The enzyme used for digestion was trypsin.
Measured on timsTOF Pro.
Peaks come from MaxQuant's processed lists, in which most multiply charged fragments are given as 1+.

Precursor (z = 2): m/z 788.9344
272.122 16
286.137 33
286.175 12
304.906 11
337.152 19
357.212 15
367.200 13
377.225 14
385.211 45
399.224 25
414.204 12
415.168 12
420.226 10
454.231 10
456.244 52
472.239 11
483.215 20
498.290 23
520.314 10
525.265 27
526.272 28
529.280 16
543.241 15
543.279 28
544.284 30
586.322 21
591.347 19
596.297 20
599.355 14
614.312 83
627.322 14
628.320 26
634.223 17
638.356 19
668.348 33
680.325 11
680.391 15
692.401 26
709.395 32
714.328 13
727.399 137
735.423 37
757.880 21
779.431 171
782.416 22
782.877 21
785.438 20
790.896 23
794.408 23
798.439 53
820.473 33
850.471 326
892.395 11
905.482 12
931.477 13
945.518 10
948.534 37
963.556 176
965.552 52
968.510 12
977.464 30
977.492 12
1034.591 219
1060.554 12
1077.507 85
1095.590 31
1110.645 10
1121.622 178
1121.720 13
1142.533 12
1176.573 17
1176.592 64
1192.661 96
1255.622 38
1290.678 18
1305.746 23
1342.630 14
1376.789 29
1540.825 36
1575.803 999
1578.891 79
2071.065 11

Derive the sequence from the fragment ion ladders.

With m/z 788.9344 and charge 2+, the precursor has a neutral mass of 1575.854 Da.

y series (read from the C-terminus; start 19.018, water plus a proton):
y 377.225: +358.207 = a stretch of undetermined residues
y 591.347: +214.122 = a gap (could be L/I + T, in either order)
y 692.401: +101.054 = T
y 779.431: +87.030 = S
y 850.471: +71.040 = A
y 963.556: +113.085 = L/I
y 1034.591: +71.035 = A
y 1121.622: +87.031 = S
y 1192.661: +71.039 = A
y 1305.746: +113.085 = L/I
y 1376.789: +71.043 = A
Last y ion to MH+: 200.07 = a gap (could be A + E, in either order)

The b series is read from the N-terminus and starts from a proton (1.007):
b 272.122: +271.115 = a gap (could be D + R, in either order)
b 385.211: +113.089 = L/I
b 456.244: +71.033 = A
b 543.279: +87.035 = S
b 614.312: +71.033 = A
b 727.399: +113.087 = L/I
b 798.439: +71.040 = A

Sequence with mass gaps: <gap 200.07>ALASALAST<gap 214.122><gap 358.207>. Mass does not tell L from I, so L stands for either.

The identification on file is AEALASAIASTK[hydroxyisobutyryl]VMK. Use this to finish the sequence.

The gap of 200.07 is AE, calculated 200.080.
The gap of 214.122 is K[hydroxyisobutyryl], calculated 214.132.
The gap of 358.207 is VMK, calculated 358.204.
Calculated mass 1575.854 Da; observed 1575.854 Da.

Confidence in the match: probable, 90%
Interpreted peaks:
m/z 377.225: y_3
m/z 591.347: y_4
m/z 692.401: y_5
m/z 779.431: y_6
m/z 850.471: y_7
m/z 963.556: y_8
m/z 1034.591: y_9
m/z 1121.622: y_10
m/z 1192.661: y_11
m/z 1305.746: y_12
m/z 1376.789: y_13
m/z 272.122: b_3
m/z 385.211: b_4
m/z 456.244: b_5
m/z 543.279: b_6
m/z 614.312: b_7
m/z 727.399: b_8
m/z 798.439: b_9
m/z 680.391: y_13-NH3^2
m/z 367.200: b_4-H2O
m/z 525.265: b_6-H2O
m/z 596.297: b_7-H2O
m/z 709.395: b_8-H2O
m/z 968.510: b_11-H2O
m/z 357.212: a_4
m/z 586.322: a_7